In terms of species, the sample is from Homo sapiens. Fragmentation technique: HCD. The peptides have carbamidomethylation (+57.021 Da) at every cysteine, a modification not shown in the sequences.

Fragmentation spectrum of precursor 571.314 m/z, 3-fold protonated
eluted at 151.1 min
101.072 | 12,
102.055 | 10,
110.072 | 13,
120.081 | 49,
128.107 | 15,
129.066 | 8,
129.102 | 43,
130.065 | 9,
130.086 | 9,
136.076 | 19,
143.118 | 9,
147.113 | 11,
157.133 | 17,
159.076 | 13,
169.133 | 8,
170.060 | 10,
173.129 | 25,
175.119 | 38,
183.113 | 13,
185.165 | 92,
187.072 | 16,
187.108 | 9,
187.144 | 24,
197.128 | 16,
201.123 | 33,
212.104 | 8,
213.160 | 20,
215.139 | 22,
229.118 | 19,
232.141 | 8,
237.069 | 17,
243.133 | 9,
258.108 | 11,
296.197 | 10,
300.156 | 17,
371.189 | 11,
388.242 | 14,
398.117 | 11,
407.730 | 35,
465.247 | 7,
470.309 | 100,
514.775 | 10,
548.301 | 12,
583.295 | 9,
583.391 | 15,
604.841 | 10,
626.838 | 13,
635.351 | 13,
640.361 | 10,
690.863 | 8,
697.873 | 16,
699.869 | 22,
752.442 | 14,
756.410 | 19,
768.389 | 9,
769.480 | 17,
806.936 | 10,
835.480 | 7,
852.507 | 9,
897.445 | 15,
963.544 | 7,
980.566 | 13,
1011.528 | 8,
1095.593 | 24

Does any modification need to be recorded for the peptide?
No, there is none to report.

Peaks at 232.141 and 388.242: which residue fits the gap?
The residue matching the gap of 156.101 is arginine (R), residue mass 156.101.

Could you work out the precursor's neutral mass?
Neutral mass: 1710.920 Da; formula: (m/z − 1.00728) × 3.

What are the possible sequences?
VTIEQIVDTLPDRGR
Probability: 0.99
Other candidates: -

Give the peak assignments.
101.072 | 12 [Q immonium],
102.055 | 10 [E immonium],
110.072 | 13 [n/a],
120.081 | 49 [n/a],
128.107 | 15 [n/a],
129.066 | 8 [n/a],
129.102 | 43 [n/a],
130.065 | 9 [n/a],
130.086 | 9 [n/a],
136.076 | 19 [n/a],
143.118 | 9 [n/a],
147.113 | 11 [n/a],
157.133 | 17 [n/a],
159.076 | 13 [n/a],
169.133 | 8 [n/a],
170.060 | 10 [n/a],
173.129 | 25 [a2],
175.119 | 38 [y1],
183.113 | 13 [b2-H2O],
185.165 | 92 [n/a],
187.072 | 16 [n/a],
187.108 | 9 [n/a],
187.144 | 24 [n/a],
197.128 | 16 [n/a],
201.123 | 33 [b2],
212.104 | 8 [n/a],
213.160 | 20 [n/a],
215.139 | 22 [n/a],
229.118 | 19 [n/a],
232.141 | 8 [y2],
237.069 | 17 [n/a],
243.133 | 9 [y4-H2O^2],
258.108 | 11 [n/a],
296.197 | 10 [b3-H2O],
300.156 | 17 [n/a],
371.189 | 11 [n/a],
388.242 | 14 [y3],
398.117 | 11 [n/a],
407.730 | 35 [y7^2],
465.247 | 7 [y8^2],
470.309 | 100 [n/a],
514.775 | 10 [y9^2],
548.301 | 12 [n/a],
583.295 | 9 [y5-NH3],
583.391 | 15 [n/a],
604.841 | 10 [n/a],
626.838 | 13 [y11-NH3^2],
635.351 | 13 [y11^2],
640.361 | 10 [n/a],
690.863 | 8 [y12-H2O^2],
697.873 | 16 [n/a],
699.869 | 22 [y12^2],
752.442 | 14 [n/a],
756.410 | 19 [y13^2],
768.389 | 9 [n/a],
769.480 | 17 [n/a],
806.936 | 10 [y14^2],
835.480 | 7 [n/a],
852.507 | 9 [n/a],
897.445 | 15 [n/a],
963.544 | 7 [n/a],
980.566 | 13 [n/a],
1011.528 | 8 [y9-NH3],
1095.593 | 24 [b10-NH3]

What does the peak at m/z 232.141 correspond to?
The peak at m/z 232.141 is assigned to y2, which represents the last 2 residues (GR), charge 1+.